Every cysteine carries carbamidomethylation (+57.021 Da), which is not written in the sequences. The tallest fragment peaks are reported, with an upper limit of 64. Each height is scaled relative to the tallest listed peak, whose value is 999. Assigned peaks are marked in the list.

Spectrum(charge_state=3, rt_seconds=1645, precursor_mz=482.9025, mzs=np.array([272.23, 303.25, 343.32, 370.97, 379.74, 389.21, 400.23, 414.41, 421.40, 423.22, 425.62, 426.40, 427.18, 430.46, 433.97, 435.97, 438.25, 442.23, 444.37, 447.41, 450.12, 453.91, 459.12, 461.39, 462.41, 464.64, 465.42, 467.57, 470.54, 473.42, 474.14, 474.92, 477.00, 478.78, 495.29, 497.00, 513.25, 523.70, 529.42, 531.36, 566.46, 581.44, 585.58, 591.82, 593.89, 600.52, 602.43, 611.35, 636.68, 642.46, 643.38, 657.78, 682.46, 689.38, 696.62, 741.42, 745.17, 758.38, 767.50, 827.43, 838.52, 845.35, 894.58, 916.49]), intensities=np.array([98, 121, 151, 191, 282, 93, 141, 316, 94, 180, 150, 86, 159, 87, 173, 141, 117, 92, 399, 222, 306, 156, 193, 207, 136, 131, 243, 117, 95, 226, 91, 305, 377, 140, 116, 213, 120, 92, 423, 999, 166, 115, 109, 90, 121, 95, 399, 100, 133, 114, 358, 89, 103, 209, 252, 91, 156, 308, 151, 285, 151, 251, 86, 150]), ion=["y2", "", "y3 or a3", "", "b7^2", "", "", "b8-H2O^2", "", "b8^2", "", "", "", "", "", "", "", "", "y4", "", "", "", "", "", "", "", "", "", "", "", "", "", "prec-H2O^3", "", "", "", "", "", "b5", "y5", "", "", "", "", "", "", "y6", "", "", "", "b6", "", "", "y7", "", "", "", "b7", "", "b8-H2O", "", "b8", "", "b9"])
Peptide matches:
- VRDTGNDSASTAPR (confidence 99%)
Molecular formula: C56H95N21O24; Calculated monoisotopic mass: 1445.6859 Da; Share of listed intensity explained: 43%; Cleavages seen: 7 of 13; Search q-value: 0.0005; Source protein: Oxidation resistance protein 1 (OXR1, A0ABM5GCJ1); Protein's organism: Pogona vitticeps; Measured neutral mass: 1445.686 Da

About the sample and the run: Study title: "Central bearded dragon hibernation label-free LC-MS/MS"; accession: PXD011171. organism=Pogona vitticeps. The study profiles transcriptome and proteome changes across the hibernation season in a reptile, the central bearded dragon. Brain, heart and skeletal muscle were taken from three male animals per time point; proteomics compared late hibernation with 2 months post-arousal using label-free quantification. The enzyme used for digestion was trypsin. Which instrument? Orbitrap Fusion Lumos. The fragment scans are low resolution (about ±0.5 m/z).